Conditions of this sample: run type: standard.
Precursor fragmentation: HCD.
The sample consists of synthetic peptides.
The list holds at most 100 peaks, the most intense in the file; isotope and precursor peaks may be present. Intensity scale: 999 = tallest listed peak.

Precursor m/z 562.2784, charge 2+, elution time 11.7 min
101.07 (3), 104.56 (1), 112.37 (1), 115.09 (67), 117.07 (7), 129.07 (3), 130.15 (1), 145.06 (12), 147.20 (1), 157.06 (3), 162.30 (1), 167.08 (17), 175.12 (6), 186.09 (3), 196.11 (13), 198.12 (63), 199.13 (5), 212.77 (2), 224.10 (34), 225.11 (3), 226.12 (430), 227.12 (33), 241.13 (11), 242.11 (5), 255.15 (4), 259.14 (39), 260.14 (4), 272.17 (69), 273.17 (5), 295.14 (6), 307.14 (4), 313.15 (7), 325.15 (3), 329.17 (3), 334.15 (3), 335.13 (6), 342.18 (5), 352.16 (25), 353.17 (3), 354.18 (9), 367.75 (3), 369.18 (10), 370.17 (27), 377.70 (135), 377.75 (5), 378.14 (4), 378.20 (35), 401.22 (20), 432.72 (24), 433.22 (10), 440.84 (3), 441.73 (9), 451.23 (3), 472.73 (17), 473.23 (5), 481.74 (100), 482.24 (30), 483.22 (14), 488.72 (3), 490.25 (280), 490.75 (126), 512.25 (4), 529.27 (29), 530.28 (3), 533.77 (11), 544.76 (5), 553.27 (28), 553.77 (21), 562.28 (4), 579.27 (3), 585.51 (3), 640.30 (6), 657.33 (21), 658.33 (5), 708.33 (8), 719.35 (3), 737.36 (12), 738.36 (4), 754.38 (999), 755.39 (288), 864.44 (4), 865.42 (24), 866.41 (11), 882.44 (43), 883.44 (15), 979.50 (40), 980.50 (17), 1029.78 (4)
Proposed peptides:
  GSPQPQQEPR, 0.99
Modified residues: none; Chemical formula: C46H74N16O17; Cleavages seen: 9 of 9; Precursor neutral mass: 1122.542 Da; Order not fixed by the main ion series: none
Peak labels: 754.38: y6 | 226.12: int. PQ | 755.39: y6 M+1 | 490.25: y8++ | 377.70: y6++ | 490.75: y8++ M+1 | 481.74: y8-NH3++ | 272.17: y2 | 198.12: int. PQ-CO | 882.44: y7 | 979.50: y8 | 378.20: y6++ M+1 | 224.10: b3-H2O | 227.12: int. PQ M+1 | 482.24: int. QPQQ | 529.27: y4 | 553.27: parent-H2O++ | 370.17: b4 | 352.16: b4-H2O | 432.72: y7-H2O++ | 865.42: y7-NH3 | 657.33: y5 | 553.77: parent-H2O++ M+1 | 401.22: y3 | 980.50: y8 M+1 | 883.44: y7 M+1 | 483.22: int. PQQE | 145.06: b2 | 737.36: y6-NH3 | 533.77: y9++ | 866.41: y7-NH3 M+1 | 433.22: y7-H2O++ M+1 | 369.18: y6-NH3++ | 441.73: y7++ | 354.18: int. QPQ | 708.33: int. PQPQQE | 117.07: a2 | 313.15: int. SPQ | 640.30: y5-NH3 | 295.14: int. SPQ-H2O | 175.12: y1 | 242.11: b3 | 342.18: a4 | 199.13: int. PQ-CO M+1 | 658.33: y5 M+1 | 255.15: y2-NH3 | 738.36: y6-NH3 M+1 | 512.25: y4-NH3 | 562.28: parent++ | 864.44: y7-H2O | 101.07: imm. Q | 451.23: int. PQPQ | 530.28: y4 M+1 | 329.17: y5++ | 225.11: b3-H2O M+1 | 353.17: b4-H2O M+1